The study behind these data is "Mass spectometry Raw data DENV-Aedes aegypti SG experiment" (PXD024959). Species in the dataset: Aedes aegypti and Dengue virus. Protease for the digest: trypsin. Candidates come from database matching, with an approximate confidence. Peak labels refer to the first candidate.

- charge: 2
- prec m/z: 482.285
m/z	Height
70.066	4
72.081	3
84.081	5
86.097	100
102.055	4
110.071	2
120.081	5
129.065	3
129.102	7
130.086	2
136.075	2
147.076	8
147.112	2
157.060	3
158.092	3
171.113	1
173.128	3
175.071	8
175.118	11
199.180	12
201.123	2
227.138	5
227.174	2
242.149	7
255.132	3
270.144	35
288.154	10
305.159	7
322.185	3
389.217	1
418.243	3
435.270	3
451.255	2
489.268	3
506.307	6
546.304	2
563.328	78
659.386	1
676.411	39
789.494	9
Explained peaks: 175.118 y1, 322.185 y2, 435.270 y3, 506.307 y4, 563.328 y5, 676.411 y6, 789.494 y7, 175.071 b2, 288.154 b3, 158.092 y1-NH3, 305.159 y2-NH3, 418.243 y3-NH3, 546.304 y5-NH3, 659.386 y6-NH3, 157.060 b2-H2O, 270.144 b3-H2O, 147.076 a2, 129.065 int. GA, 171.113 int. IG, 173.128 int. SL-CO, 199.180 int. LI-CO, 201.123 int. SL, 227.174 int. LI, 242.149 int. IGA, 389.217 int. GALF, 86.097 immonium L/I, 120.081 immonium F
Best hit: SSLIGALFR (confidence 98%)
Chemical formula: C44H74N12O12 | Bond coverage: 7 of 8 | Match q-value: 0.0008 | Observed mass: 962.555 Da